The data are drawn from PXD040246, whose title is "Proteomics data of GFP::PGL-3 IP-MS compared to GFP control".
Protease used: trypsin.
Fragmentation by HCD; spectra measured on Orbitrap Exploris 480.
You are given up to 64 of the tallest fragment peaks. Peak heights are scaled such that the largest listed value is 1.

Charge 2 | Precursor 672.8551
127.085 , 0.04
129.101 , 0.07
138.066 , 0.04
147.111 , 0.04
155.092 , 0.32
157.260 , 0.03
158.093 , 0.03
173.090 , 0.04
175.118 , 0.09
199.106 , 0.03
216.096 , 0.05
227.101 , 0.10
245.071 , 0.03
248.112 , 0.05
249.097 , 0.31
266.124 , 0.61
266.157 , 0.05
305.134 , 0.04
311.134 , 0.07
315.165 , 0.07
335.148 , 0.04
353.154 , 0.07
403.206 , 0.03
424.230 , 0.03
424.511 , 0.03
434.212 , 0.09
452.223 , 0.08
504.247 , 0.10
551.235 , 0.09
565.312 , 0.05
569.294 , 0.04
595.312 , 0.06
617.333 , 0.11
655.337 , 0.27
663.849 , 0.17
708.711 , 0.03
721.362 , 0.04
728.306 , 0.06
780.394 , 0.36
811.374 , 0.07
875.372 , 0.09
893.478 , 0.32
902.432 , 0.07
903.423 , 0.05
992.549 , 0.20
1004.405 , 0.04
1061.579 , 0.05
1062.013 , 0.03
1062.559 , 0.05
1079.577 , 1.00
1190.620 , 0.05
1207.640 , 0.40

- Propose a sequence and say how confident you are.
  HQSVIYLTNNR
Estimated confidence: 99%

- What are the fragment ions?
  y1-NH3 = 158.093 | y1 = 175.118 | internal-QS = 216.096 | b2-H2O = 248.112 | b2-NH3 = 249.097 | b2 = 266.124 | internal-QSV = 315.165 | b3-H2O = 335.148 | b3 = 353.154 | y3 = 403.206 | a4 = 424.230 | b4-H2O = 434.212 | b4 = 452.223 | y4 = 504.247 | b5 = 565.312 | y10-H2O²⁺ = 595.312 | y5 = 617.333 | p-H2O²⁺ = 663.849 | y6 = 780.394 | y7 = 893.478 | y8 = 992.549 | y9-H2O = 1061.579 | y9-NH3 = 1062.559 | y9 = 1079.577 | y10-NH3 = 1190.620 | y10 = 1207.640

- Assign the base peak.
  m/z 1079.577: y9, the last 9 residues (SVIYLTNNR), charge 1+.

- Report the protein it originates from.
  Ku domain-containing protein (cku-70, Q9U2D2), residues 146 to 156.

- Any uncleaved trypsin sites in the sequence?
  Missed sites: 0.